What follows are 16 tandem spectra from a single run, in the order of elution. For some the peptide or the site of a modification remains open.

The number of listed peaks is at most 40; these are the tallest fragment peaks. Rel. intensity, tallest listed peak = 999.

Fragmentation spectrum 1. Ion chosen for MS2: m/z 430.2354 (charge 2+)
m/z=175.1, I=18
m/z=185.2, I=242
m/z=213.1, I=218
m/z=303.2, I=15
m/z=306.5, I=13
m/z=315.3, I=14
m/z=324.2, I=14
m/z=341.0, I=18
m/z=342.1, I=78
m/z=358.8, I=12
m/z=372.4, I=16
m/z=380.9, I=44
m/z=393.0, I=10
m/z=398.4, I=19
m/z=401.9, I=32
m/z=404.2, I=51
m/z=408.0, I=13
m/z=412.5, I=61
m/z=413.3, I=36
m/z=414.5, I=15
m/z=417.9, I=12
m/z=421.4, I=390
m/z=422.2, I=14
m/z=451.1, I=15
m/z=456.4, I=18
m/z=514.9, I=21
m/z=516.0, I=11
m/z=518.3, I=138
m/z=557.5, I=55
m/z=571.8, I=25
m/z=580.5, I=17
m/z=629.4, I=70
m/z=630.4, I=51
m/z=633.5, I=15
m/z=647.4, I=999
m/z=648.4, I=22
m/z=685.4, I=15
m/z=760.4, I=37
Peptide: VIENTQR, probability 0.90
Interpreted peaks: 404.2 (y3) | 518.3 (y4) | 647.4 (y5) | 760.4 (y6) | 380.9 (y6(2+)) | 213.1 (b2) | 342.1 (b3) | 629.4 (y5-H2O) | 185.2 (a2) | 421.4 (precursor-H2O(2+)) | 648.4 (y5 isotope)

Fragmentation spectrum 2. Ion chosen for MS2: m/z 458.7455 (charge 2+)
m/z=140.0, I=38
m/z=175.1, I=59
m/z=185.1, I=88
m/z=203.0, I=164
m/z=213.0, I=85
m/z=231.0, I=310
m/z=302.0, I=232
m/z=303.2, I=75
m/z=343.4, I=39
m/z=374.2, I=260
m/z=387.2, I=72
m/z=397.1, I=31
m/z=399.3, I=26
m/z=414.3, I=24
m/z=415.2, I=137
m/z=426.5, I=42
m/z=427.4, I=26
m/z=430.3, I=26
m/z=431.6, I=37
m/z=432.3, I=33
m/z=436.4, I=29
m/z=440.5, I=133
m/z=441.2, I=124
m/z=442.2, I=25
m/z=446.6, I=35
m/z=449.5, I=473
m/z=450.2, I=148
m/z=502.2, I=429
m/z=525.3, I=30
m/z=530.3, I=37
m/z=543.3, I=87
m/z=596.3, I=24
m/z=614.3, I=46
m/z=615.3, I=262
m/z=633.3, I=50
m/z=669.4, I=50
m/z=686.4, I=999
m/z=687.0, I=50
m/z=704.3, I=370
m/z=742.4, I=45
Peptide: TEALQAQR, probability 0.95
Interpreted peaks: 175.1 (y1) | 303.2 (y2) | 374.2 (y3) | 502.2 (y4) | 615.3 (y5) | 686.4 (y6) | 231.0 (b2) | 302.0 (b3) | 415.2 (b4) | 543.3 (b5) | 614.3 (b6) | 742.4 (b7) | 669.4 (y6-NH3) | 213.0 (b2-H2O) | 397.1 (b4-H2O) | 525.3 (b5-H2O) | 596.3 (b6-H2O) | 203.0 (a2) | 387.2 (a4) | 449.5 (precursor-H2O(2+))

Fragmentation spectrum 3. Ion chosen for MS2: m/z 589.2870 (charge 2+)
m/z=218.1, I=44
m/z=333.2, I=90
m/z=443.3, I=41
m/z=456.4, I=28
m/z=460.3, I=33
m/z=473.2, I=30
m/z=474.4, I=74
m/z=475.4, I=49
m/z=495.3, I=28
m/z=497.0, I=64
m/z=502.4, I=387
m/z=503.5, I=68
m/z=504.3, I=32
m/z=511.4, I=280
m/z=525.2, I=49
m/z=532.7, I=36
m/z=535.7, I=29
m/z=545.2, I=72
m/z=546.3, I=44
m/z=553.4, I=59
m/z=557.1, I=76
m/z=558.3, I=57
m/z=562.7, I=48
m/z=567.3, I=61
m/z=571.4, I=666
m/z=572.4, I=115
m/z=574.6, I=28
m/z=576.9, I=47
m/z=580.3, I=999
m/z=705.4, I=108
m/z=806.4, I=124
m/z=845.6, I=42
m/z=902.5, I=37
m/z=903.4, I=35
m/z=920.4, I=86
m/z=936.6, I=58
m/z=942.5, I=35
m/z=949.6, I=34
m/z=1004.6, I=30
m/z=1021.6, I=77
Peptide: no confident match

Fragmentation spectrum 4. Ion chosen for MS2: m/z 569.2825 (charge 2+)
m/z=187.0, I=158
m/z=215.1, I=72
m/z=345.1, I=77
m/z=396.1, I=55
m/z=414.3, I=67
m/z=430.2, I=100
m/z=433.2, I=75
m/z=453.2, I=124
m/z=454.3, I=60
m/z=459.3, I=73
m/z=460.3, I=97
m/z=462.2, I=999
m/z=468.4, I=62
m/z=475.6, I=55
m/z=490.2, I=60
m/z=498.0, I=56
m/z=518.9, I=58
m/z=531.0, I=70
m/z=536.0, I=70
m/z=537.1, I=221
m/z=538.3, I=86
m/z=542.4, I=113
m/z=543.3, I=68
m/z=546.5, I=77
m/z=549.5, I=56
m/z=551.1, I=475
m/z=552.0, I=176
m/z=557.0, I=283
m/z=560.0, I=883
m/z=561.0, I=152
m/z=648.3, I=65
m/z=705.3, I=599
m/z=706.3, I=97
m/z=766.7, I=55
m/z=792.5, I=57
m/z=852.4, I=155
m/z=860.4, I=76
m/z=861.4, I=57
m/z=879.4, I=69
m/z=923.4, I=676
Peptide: TIAM[+15.9949]GSTDGLR, probability 0.99
Interpreted peaks: 345.1 (y3) | 460.3 (y4) | 648.3 (y6) | 705.3 (y7) | 852.4 (y8) | 923.4 (y9) | 462.2 (y9(2+)) | 518.9 (y10(2+)) | 215.1 (b2) | 433.2 (b4) | 490.2 (b5) | 453.2 (y9-H2O(2+)) | 187.0 (a2) | 560.0 (precursor-H2O(2+)) | 706.3 (y7 isotope)

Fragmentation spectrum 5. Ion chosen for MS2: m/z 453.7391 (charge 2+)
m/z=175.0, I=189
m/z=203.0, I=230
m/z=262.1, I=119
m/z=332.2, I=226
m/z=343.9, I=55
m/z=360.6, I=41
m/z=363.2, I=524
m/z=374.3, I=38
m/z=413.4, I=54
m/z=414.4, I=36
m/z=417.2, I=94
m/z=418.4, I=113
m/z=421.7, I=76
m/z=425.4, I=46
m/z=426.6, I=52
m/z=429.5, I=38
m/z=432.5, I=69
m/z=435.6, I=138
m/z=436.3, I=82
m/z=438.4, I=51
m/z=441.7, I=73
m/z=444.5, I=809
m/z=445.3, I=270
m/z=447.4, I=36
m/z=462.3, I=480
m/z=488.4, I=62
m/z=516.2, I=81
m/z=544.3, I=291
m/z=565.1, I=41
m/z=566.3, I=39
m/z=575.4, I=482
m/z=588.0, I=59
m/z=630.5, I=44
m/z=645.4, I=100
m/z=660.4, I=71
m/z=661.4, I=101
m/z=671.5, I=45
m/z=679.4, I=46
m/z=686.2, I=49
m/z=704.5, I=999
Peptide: AMELVTSR, probability 0.98
Interpreted peaks: 262.1 (y2) | 363.2 (y3) | 462.3 (y4) | 575.4 (y5) | 704.5 (y6) | 418.4 (y7(2+)) | 203.0 (b2) | 332.2 (b3) | 544.3 (b5) | 645.4 (b6) | 417.2 (a4) | 175.0 (y1 or a2) | 444.5 (precursor-H2O(2+))

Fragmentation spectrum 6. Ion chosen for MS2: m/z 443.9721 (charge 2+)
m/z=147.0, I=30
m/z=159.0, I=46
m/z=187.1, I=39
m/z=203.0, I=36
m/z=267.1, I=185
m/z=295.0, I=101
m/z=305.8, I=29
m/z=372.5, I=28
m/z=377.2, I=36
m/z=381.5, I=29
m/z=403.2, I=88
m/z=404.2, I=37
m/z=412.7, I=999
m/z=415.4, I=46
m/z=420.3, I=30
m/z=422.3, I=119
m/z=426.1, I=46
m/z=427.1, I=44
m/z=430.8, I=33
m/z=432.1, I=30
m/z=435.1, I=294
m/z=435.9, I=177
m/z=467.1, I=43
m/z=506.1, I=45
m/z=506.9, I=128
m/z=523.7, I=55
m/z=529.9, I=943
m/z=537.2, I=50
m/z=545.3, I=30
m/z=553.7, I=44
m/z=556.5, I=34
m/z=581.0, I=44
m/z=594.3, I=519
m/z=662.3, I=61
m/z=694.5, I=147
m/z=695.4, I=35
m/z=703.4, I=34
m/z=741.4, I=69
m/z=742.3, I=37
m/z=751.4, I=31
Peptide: unknown

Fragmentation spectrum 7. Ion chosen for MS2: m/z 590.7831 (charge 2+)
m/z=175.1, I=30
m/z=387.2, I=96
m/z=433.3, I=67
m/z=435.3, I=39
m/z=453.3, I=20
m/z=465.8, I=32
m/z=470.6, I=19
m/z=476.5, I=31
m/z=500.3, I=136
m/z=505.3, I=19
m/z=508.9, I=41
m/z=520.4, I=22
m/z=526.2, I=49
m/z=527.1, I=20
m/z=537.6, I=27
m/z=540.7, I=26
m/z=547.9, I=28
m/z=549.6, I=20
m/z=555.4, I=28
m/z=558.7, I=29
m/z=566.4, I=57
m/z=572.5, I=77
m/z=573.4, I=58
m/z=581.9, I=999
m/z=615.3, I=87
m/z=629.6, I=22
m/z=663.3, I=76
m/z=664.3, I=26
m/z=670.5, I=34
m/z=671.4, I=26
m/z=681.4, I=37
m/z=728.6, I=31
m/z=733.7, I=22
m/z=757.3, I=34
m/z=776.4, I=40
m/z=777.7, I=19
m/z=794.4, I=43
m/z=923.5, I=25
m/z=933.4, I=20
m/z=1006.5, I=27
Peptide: no confident match

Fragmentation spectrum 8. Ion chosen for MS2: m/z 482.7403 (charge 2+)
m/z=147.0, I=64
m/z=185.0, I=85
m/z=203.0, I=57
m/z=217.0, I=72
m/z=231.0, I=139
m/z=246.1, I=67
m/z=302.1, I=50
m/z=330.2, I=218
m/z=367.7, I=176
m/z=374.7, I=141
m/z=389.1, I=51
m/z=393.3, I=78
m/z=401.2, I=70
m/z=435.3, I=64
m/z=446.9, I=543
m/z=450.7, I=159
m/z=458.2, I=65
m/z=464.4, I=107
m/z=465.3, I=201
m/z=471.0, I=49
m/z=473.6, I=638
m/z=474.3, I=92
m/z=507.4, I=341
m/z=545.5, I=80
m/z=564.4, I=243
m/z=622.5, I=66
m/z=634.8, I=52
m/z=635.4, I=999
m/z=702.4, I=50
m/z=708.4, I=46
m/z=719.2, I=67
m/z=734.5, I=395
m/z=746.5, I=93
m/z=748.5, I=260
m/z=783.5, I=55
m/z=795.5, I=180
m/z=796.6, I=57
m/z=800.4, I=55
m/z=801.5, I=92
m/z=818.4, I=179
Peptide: DDVQNFVK, probability 0.95
Interpreted peaks: 147.0 (y1) | 246.1 (y2) | 393.3 (y3) | 507.4 (y4) | 635.4 (y5) | 734.5 (y6) | 367.7 (y6(2+)) | 231.0 (b2) | 330.2 (b3) | 458.2 (b4) | 719.2 (b6) | 818.4 (b7) | 702.4 (b6-NH3) | 800.4 (b7-H2O) | 203.0 (a2) | 302.1 (a3) | 473.6 (precursor-H2O(2+))

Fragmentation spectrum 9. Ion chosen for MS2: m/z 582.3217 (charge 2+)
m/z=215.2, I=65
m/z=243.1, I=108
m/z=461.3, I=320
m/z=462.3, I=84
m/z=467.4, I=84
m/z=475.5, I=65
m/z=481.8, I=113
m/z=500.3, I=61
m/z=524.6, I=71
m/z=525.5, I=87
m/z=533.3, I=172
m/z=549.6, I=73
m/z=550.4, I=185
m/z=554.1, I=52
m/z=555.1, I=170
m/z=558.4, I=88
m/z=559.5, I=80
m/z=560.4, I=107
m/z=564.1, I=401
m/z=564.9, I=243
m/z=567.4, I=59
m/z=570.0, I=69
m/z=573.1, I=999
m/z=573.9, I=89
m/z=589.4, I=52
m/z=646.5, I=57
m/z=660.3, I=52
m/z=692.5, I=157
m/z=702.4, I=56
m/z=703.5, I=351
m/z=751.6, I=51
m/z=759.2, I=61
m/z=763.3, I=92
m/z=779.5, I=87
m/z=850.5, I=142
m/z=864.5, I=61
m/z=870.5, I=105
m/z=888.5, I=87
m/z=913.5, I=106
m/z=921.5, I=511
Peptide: LEAM[+15.9949]GIATTIK, probability 0.95
Interpreted peaks: 462.3 (y4) | 533.3 (y5) | 646.5 (y6) | 703.5 (y7) | 850.5 (y8) | 921.5 (y9) | 243.1 (b2) | 461.3 (b4) | 702.4 (b7) | 500.3 (b5-H2O) | 215.2 (a2) | 573.1 (precursor-H2O(2+))

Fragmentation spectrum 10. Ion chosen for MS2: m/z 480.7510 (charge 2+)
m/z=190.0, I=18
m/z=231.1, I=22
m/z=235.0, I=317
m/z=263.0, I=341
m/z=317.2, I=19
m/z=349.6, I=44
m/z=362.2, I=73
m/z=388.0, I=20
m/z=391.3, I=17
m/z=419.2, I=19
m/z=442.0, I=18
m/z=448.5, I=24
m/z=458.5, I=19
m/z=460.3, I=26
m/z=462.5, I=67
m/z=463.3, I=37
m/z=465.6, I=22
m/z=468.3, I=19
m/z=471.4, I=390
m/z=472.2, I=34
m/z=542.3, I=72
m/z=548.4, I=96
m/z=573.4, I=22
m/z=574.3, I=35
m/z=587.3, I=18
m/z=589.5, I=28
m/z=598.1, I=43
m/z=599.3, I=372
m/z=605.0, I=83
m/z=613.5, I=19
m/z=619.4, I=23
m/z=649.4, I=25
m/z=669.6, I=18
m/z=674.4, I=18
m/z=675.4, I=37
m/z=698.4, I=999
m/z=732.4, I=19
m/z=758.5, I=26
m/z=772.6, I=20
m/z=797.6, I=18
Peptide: unidentified

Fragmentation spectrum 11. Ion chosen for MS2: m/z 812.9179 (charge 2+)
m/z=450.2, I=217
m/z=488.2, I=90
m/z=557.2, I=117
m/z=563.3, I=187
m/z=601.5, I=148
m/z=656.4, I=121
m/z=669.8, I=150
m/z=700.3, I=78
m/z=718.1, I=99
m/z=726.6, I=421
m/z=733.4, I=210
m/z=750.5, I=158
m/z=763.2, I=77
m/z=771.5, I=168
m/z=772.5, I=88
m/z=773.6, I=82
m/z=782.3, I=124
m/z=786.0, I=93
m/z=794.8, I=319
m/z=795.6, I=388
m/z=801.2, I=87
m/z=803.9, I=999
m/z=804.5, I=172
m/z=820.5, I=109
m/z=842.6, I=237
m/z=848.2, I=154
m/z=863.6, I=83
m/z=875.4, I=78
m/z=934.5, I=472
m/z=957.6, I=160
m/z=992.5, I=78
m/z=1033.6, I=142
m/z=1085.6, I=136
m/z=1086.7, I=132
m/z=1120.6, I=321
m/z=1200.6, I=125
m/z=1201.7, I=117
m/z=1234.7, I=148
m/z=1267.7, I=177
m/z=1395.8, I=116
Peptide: unknown

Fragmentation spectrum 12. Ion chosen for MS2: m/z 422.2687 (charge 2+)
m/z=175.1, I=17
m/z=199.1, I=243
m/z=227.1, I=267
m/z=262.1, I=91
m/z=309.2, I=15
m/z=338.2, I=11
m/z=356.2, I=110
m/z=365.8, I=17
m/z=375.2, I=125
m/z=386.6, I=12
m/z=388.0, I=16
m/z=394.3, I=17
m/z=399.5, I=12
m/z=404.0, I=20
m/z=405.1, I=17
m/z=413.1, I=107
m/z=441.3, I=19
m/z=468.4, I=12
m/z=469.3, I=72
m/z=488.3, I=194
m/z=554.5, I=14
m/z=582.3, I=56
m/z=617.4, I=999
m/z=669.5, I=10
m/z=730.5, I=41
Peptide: LLEILSR, probability 0.15 / LLELLSR, probability 0.15 / ILEILSR, probability 0.15 / IIEILSR, probability 0.15 / something else, probability 0.40
The I/L forms fit the peaks equally well.
Interpreted peaks, taking the likeliest candidate: 175.1 (y1) | 262.1 (y2) | 375.2 (y3) | 488.3 (y4) | 617.4 (y5) | 730.5 (y6) | 227.1 (b2) | 356.2 (b3) | 469.3 (b4) | 582.3 (b5) | 199.1 (a2) | 413.1 (precursor-H2O(2+))

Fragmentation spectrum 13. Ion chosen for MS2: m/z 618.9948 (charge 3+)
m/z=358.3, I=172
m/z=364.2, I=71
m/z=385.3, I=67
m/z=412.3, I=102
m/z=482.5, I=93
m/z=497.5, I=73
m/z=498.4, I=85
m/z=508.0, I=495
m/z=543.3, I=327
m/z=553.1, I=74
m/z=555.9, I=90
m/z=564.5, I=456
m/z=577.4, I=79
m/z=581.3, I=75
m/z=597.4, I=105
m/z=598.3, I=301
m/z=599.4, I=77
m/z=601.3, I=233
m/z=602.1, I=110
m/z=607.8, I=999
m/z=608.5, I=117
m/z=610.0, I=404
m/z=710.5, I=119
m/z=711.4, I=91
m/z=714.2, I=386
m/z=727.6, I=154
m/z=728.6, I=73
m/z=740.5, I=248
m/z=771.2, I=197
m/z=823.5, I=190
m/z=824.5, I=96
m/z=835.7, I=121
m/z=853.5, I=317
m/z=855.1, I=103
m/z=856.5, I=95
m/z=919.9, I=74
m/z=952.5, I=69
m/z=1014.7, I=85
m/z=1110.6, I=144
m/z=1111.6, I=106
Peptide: none found

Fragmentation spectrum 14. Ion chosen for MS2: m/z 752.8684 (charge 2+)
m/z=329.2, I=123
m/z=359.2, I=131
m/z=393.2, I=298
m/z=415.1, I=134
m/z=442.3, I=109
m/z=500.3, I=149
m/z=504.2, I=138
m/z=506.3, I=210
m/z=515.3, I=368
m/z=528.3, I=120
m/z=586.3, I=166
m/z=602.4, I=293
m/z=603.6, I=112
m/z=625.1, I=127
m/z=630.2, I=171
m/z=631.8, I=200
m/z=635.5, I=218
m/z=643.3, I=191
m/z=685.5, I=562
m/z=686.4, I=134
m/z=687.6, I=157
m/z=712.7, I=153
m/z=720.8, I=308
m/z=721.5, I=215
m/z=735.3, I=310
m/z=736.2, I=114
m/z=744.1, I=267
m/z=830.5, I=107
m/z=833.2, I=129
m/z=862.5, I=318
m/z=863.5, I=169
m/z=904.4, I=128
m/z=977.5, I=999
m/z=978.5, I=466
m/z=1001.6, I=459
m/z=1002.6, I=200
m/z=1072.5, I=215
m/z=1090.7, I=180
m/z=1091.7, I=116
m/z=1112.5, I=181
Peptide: M[+15.9949]GDLAGNDIGWAIR, probability 0.60 / something else, probability 0.40
Interpreted peaks: 359.2 (y3) | 602.4 (y5) | 830.5 (y7) | 1001.6 (y9) | 1072.5 (y10) | 504.2 (b5) | 415.1 (b4-H2O) | 744.1 (precursor-H2O(2+)) | 603.6 (y5 isotope) | 1002.6 (y9 isotope)

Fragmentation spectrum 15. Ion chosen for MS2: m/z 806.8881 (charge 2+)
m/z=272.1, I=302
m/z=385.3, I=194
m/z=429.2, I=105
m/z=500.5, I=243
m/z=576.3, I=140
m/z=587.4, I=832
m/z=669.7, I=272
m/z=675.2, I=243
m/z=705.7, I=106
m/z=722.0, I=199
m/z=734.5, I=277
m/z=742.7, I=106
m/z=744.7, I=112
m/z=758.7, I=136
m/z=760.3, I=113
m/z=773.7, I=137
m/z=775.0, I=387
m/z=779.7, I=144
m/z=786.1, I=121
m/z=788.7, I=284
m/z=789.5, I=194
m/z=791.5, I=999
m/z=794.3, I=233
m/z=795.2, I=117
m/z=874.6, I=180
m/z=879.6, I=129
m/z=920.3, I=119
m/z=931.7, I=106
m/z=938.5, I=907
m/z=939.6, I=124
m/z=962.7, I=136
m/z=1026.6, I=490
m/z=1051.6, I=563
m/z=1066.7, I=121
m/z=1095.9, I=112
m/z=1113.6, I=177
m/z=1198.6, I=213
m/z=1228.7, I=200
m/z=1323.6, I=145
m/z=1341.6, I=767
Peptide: AVDEFLMGYSDLPR, probability 0.98
Interpreted peaks: 272.1 (y2) | 385.3 (y3) | 500.5 (y4) | 587.4 (y5) | 938.5 (y8) | 1051.6 (y9) | 1198.6 (y10) | 722.0 (y12(2+)) | 1026.6 (b9) | 1113.6 (b10) | 1228.7 (b11) | 1341.6 (b12) | 1323.6 (b12-H2O) | 939.6 (y8 isotope)

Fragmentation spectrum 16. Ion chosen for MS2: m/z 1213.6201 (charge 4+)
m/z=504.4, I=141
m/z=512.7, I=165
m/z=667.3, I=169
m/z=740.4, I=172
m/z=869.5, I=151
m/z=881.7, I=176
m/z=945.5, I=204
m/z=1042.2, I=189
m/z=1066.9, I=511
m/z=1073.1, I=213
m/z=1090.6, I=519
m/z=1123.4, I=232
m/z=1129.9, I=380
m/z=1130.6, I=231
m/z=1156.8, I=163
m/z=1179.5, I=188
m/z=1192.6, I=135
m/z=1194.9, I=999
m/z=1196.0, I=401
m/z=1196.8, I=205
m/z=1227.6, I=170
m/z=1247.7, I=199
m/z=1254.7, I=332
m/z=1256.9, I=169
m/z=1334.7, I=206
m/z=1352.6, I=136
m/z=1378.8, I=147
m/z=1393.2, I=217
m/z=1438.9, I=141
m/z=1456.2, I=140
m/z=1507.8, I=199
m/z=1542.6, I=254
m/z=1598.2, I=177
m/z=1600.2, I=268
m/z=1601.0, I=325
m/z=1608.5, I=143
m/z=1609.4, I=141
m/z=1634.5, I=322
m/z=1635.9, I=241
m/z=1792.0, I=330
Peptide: no reliable match

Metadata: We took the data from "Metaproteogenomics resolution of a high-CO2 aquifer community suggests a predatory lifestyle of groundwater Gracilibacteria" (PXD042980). Filter protein extraction (SDS, sonication, TCA precipitation), SDS-PAGE with ten gel slices per lane, in-gel trypsin digestion; C18 nanoLC (82 min gradient) on LTQ Orbitrap Elite, CID top 20 DDA. Recorded for this sample: organism: groundwater microbial community; material: filtered groundwater biomass; setting: high-CO2 cold-water geyser groundwater; extract: SDS protein extract, in-gel tryptic digest. Digestion was done with trypsin. Instrument = LTQ Orbitrap Elite; fragmentation = CID. Low-resolution MS/MS; allow 0.5 m/z on fragment masses.